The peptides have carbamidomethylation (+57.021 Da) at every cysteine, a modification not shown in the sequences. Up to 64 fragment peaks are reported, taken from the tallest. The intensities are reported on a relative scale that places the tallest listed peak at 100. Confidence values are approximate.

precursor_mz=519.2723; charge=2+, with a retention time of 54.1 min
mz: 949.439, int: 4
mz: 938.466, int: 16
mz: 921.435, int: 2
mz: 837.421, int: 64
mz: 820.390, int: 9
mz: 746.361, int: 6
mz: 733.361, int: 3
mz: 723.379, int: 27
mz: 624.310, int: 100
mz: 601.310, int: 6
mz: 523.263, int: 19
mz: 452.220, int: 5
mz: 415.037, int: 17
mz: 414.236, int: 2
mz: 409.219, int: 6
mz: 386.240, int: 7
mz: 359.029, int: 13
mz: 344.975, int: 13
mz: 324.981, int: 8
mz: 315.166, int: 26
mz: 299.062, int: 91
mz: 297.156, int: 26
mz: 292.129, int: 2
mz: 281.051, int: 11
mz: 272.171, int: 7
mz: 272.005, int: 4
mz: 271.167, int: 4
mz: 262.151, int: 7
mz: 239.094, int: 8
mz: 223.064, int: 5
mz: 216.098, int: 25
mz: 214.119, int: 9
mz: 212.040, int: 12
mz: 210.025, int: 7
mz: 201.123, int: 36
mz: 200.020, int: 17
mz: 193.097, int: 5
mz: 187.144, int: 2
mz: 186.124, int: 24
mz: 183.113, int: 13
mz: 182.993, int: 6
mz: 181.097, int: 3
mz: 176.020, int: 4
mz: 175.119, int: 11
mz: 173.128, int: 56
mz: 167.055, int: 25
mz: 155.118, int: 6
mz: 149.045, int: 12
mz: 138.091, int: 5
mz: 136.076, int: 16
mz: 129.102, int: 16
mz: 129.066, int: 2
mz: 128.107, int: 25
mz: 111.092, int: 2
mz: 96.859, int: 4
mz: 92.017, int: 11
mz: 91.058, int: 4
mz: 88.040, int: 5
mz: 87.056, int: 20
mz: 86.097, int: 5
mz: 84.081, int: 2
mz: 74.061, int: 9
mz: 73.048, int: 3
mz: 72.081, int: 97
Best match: VTNVTNFSR
Chance of being right: 0.99
Mods: none
Molecular formula: C44H72N14O15
Share of listed intensity explained: 60%
Bonds covered: 8 of 8
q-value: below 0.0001
Source protein: Succinate dehydrogenase hydrophobic membrane anchor subunit (sdhD, Q9I3D6)
Location: 2-10
Residues whose order the peaks leave open: none
Peak annotations:
- immonium V, 72.081
- immonium T, 74.061
- immonium N, 87.056
- a2, 173.128
- y1, 175.119
- b2-18, 183.113
- internal-NV-28, 186.124
- b2, 201.123
- internal-NV, 214.119
- internal-TN, 216.098
- y2, 262.151
- b3-18, 297.156
- b3, 315.166
- a4, 386.240
- y3, 409.219
- b4, 414.236
- y4, 523.263
- y5, 624.310
- y6, 723.379
- y7-17, 820.390
- y7, 837.421
- y8-17, 921.435
- y8, 938.466

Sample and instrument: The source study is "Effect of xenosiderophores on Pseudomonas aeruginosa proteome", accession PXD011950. Derived from Pseudomonas aeruginosa PAO1. Sample conditions: strain: PAO1; material: cell lysate; medium: iron-starvation medium. The digestion used trypsin. The spectra were recorded on Q Exactive.